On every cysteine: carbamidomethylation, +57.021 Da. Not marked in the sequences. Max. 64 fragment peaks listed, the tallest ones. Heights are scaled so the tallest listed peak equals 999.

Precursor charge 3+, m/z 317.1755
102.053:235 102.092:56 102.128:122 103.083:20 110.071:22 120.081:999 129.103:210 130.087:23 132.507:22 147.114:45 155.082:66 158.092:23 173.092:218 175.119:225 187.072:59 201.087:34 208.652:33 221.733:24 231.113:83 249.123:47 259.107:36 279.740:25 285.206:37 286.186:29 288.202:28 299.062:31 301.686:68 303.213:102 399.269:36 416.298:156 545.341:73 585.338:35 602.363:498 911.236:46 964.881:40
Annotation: 120.081 [immonium F] | 602.363 [y5] | 175.119 [y1] | 173.092 [a2] | 416.298 [y3] | 303.213 [y2] | 545.341 [y4] | 301.686 [y5 2+] | 187.072 [internal GE] | 285.206 [y2-H2O] | 399.269 [y3-NH3] | 585.338 [y5-NH3] | 201.087 [b2] | 208.652 [y3 2+] | 286.186 [y2-NH3] | 158.092 [y1-NH3]
Potential peptides:
1. AEFGELKR | 99%
Modified residues: none; Molecular formula: C42H68N12O13; Calculated mass: 948.5029 Da; Precursor error: +1.9 ppm; Matched intensity: 69%; Bond coverage: 6 of 7; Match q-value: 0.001; Neutral mass: 948.505 Da; Order taken from the database: A1-E2

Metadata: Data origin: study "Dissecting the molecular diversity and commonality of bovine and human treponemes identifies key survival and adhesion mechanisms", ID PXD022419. Sample details: organism: Treponema pedis; material: cell pellet. The digest was prepared with trypsin. Run on Q Exactive.